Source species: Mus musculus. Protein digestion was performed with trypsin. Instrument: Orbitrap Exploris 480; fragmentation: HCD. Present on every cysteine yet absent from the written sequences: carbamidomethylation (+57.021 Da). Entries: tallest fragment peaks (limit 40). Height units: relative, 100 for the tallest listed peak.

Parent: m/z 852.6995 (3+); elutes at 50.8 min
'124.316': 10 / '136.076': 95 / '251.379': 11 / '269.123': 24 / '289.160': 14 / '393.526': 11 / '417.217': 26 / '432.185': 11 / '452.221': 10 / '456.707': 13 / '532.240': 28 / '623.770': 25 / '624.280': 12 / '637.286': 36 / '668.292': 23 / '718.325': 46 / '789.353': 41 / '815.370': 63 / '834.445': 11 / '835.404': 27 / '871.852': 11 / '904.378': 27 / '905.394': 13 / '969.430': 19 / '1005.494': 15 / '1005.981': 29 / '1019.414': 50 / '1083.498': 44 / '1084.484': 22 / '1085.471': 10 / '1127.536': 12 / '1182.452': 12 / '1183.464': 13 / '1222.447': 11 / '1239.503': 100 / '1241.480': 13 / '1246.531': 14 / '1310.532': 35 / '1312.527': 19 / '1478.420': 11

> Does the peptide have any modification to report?
Modifications to report: none.

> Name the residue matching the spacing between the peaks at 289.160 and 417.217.
The gap is 128.057, which matches glutamine (Q), residue mass 128.059.

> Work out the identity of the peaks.
289.16: y2
417.22: y3
532.24: y4
718.33: y5
789.35: y6
904.38: y7
1019.41: y8
1182.45: y9
1239.50: y10
1310.53: y11
452.22: b4
668.29: b6
815.37: b7
456.71: b8(2+)
969.43: b9
1083.50: b10
1246.53: b11
623.77: b11(2+)
1222.45: y10-17
269.12: internal PGN
432.19: internal PGNY
136.08: imm Y
1183.46: y9 iso1

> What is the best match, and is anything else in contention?
NVHTTDFPGNYAGYDDAWDQNR
Confidence: 99%

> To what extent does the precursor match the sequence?
A theoretical m/z of 852.6985 puts the error at +1.1 ppm.